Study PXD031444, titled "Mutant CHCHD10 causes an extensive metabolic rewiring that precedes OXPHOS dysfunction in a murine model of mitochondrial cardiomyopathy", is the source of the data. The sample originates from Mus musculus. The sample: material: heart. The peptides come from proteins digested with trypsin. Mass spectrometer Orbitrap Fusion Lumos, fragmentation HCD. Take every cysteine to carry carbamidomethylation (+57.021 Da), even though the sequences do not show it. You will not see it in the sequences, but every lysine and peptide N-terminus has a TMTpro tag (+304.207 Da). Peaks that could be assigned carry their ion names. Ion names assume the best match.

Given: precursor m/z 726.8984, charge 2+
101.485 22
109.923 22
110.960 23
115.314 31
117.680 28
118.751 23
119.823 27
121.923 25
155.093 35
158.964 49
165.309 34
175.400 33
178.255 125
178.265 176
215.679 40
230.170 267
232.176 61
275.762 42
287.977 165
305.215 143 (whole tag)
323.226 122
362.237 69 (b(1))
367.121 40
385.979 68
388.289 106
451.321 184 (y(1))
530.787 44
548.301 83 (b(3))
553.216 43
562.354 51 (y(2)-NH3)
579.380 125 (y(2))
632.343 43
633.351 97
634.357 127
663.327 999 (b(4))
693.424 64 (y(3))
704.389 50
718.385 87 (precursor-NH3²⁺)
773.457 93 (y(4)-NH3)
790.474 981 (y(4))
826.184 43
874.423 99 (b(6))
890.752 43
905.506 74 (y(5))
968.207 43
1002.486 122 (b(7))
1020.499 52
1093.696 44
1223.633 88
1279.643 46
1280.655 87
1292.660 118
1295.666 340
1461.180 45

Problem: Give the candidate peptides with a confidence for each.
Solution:
1. GGEDPNQK | 0.99

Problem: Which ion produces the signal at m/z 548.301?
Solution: m/z 548.301 = b(3); the first 3 residues (GGE), charge 1+.

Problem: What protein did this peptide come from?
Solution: Cullin-2 (Cul2, Q9D4H8), residues 172 to 179.

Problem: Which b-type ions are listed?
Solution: b1, b3, b4, b6 and b7.